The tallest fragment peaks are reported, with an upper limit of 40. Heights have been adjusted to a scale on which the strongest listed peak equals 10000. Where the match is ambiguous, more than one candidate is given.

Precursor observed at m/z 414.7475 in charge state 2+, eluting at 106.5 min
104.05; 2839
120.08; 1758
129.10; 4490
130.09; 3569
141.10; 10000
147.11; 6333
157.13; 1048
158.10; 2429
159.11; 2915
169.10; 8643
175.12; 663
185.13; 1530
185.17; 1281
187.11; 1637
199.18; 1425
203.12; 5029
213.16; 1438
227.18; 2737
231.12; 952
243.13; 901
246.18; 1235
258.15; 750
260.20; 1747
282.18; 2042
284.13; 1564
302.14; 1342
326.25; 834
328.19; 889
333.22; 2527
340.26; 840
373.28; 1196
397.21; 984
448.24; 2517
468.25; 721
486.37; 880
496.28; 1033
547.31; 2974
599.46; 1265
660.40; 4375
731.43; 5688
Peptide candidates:
1. (ac)-LKDPSVK [0.85]
2. (ac)-LKPDSVK [0.05]
Modified residues: acetylation on the N-terminus; Monoisotopic mass: 827.4753 Da; Cleavages seen: 3 of 6; From protein: 2-isopropylmalate synthase (LEU42, A0A1D8PIF8); Position in protein: 2-8; Species: Candida albicans; Observed mass: 827.480 Da; Stretches of unproven order: L1-P4
Annotated peaks, taking the likeliest candidate: y1 at 147.11, y2 at 246.18, y3 at 333.22, b4 at 496.28, y1-H2O at 129.10, y1-NH3 at 130.09, y6-H2O²⁺ at 328.19

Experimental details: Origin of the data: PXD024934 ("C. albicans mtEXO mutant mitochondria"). The analysed material came from Candida albicans. Sample details: material: isolated mitochondria; extract: FASP trypsin digest. Protease for the digest: trypsin. Tandem mass spectra were obtained on LTQ Orbitrap Elite by means of HCD fragmentation.